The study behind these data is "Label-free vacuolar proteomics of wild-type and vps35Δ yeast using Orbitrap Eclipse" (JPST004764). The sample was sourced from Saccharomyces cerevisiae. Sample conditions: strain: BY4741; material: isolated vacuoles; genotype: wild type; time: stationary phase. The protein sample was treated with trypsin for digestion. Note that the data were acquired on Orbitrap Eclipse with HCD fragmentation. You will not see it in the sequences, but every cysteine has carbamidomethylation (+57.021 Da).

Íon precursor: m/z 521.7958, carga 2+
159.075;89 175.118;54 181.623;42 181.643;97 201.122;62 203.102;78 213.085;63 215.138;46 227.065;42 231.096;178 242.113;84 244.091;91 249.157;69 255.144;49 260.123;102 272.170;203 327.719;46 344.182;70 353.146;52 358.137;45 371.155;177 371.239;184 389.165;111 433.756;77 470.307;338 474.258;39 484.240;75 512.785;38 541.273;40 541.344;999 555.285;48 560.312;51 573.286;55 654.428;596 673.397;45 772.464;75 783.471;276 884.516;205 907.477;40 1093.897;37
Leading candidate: SATEIAVVPR, probability 99%
Calculated mass: 1041.5819 Da
Precursor error: -4.6 ppm
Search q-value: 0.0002
Species: Saccharomyces cerevisiae
Observed mass: 1041.577 Da
Fragment ions: y5 541.344; y6 654.428; y4 470.307; y7 783.471; y8 884.516; y2 272.170; y3 371.239; internal TE 231.096; b4-H2O 371.155; b4 389.165; b3 260.123; b2 159.075; b3-H2O 242.113; internal TE-CO 203.102; y8-H2O 2+ 433.756; b5-H2O 484.240; internal TEI 344.182; internal TE-H2O 213.085; b6 573.286; y1 175.118; y2-NH3 255.144; y6 2+ 327.719